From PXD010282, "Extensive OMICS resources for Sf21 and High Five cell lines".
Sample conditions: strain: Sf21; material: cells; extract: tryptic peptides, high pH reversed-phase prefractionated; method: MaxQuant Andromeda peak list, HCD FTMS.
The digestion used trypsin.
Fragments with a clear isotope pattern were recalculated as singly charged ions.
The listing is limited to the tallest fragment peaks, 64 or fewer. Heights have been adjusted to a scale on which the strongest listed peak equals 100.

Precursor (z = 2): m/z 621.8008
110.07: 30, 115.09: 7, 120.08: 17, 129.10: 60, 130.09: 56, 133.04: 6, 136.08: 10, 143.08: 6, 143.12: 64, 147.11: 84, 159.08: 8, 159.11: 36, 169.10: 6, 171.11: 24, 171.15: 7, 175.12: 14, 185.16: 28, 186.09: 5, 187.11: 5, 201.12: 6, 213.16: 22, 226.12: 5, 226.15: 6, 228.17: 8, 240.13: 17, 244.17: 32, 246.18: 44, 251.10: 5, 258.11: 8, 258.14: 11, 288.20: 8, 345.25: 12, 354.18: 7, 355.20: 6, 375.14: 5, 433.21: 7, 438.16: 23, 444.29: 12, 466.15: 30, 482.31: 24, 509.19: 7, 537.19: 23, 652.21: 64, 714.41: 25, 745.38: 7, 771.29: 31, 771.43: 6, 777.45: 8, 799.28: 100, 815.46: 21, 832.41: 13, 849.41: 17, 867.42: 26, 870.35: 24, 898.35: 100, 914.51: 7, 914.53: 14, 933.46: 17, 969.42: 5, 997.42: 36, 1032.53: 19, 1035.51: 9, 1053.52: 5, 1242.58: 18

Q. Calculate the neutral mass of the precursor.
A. By the relation M = (m/z − 1.00728) × 2, M is 1241.587 Da.

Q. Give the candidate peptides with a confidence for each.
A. [Gln->pyro-Glu]-QGC[Carbamidomethyl]HADFVVVK [99%]

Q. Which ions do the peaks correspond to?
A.
110.07  Imm-H
120.08  Imm-F
129.10  y1-H2O
130.09  y1-NH3
133.04  Imm-C(cam)
147.11  y1
228.17  y2-H2O
246.18  y2
345.25  y3
433.21  int. ADFV
438.16  a4
466.15  b4
509.19  a5
537.19  b5
652.21  b6
771.29  a7
777.45  y7
799.28  b7
870.35  a8
898.35  b8
914.51  y8
969.42  a9
997.42  b9

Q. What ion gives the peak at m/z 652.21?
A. The annotation at m/z 652.21 is b6, which stands for the first 6 residues (QGCHAD), charge 1+.

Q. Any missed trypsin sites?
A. It has none.

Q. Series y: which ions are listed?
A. y1, y2, y3, y7 and y8.